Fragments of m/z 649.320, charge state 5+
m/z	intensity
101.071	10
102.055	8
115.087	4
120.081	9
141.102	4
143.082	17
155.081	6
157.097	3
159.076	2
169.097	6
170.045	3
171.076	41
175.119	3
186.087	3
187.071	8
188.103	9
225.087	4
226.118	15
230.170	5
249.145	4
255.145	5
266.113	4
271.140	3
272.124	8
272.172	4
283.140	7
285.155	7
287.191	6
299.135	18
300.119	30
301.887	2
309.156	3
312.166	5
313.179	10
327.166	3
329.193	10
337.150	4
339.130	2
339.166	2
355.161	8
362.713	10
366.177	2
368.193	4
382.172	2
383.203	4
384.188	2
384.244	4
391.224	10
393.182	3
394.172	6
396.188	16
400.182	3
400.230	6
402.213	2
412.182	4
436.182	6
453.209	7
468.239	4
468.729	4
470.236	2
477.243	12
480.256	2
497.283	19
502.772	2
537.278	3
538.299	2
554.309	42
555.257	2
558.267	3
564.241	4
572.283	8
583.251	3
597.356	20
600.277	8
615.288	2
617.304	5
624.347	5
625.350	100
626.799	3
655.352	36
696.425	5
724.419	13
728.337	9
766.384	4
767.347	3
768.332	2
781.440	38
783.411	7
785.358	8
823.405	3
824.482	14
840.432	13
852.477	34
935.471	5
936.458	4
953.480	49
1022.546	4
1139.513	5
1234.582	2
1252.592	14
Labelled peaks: y1 = 175.119 | y2 = 272.172 | y3 = 329.193 | y4 = 400.230 | y5++ = 249.145 | y7 = 655.352 | y8 = 783.411 | y9 = 840.432 | y10 = 953.480 | y10++ = 477.243 | y13 = 1252.592 | y13++ = 626.799 | b1 = 287.191 | b2 = 384.244 | b4 = 554.309 | b5 = 625.350 | b6 = 724.419 | b7 = 781.440 | b8 = 852.477 | b10 = 1022.546 | y2-NH3 = 255.145 | y3-NH3 = 312.166 | y4-NH3 = 383.203 | y5-NH3 = 480.256 | y6-NH3 = 537.278 | y8-NH3 = 766.384 | y9-NH3 = 823.405 | y10-H2O = 935.471 | y10-NH3 = 936.458 | y10-H2O++ = 468.239 | y10-NH3++ = 468.729 | y13-H2O = 1234.582 | a5 = 597.356 | a6 = 696.425 | a8 = 824.482 | internal PA-CO = 141.102 | internal P(ox)G-CO = 143.082 | internal GP = 155.081 | internal VG = 157.097 | internal TG = 159.076 | internal PA = 169.097 | internal P(ox)G = 171.076 | internal QG = 186.087 | internal GE = 187.071 | internal PQ = 226.118 | internal GPQ = 283.140 | internal GAVG = 285.155 | internal P(ox)GQ = 299.135 | internal GEP(ox) = 300.119 | internal TGPA = 327.166 | internal PP(ox)GA = 339.166 | internal PAGE = 355.161 | internal QTGP = 384.188 | internal P(ox)GPQ = 396.188 | internal P(ox)GQT = 400.182 | internal P(ox)GPQG = 453.209 | internal PQGFQ = 558.267 | internal P(ox)GPQGF = 600.277 | internal PQGFQG = 615.288 | imm Q = 101.071 | imm E = 102.055 | imm F = 120.081 | whole tag = 230.170
Assignment: (tmt)-GPP(ox)GAVGAP(ox)GPQGFQGPAGEP(ox)GEP(ox)GQTGPAGPR
Estimated probability: 70%

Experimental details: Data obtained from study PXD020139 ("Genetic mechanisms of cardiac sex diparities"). The specimen is from Mus musculus. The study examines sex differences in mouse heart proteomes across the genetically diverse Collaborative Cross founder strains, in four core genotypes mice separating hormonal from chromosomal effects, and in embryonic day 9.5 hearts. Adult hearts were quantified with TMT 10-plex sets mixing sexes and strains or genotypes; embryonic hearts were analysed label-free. Sample conditions: material: heart; mixed conditions: sexes and strains or genotypes in one TMT set; fraction: 3. Digestion enzyme: trypsin. Setup: Q Exactive HF, HCD.